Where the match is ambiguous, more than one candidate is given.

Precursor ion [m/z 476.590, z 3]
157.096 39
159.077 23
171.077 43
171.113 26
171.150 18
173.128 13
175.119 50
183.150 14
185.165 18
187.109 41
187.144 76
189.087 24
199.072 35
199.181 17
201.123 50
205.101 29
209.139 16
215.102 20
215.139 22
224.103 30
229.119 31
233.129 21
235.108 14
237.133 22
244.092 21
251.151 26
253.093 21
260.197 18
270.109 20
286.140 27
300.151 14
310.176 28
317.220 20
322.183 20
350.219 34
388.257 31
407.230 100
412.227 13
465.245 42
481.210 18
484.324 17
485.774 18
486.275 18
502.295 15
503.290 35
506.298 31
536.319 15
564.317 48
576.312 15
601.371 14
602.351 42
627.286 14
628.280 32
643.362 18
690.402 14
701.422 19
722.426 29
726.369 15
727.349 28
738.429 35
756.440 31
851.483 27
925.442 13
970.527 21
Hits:
  ESAGIDVLHVPYK [99%]
Modifications: none | Elemental formula: C65H102N16O20 | Theoretical neutral mass: 1426.7456 Da | Share of listed intensity explained: 27% | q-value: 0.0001 | Protein match: Extra-cytoplasmic solute receptor protein (bug, Q1LFK6) | Position in protein: 185-197 | Taxon: Cupriavidus metallidurans | Neutral mass: 1426.748 Da | Residues the ladder does not order: E1-I5, D6-V7, Y12-K13
Ions assigned: 310.176: y2 | 407.230: y3 | 506.298: y4 | 643.362: y5 | 322.183: y5(2+) | 756.440: y6 | 970.527: y8 | 485.774: y8(2+) | 199.072: b2-H2O | 270.109: b3-H2O | 189.087: a2 | 286.140: GID internal | 350.219: VLH internal | 465.245: DVLH internal | 486.275: y8(2+) iso1

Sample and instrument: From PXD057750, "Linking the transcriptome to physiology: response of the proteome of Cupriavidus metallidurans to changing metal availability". Sample source (organism): Cupriavidus metallidurans CH34. Proteins were cut into peptides with trypsin. Fragmentation was carried out by HCD, with Orbitrap Exploris 480 as the instrument.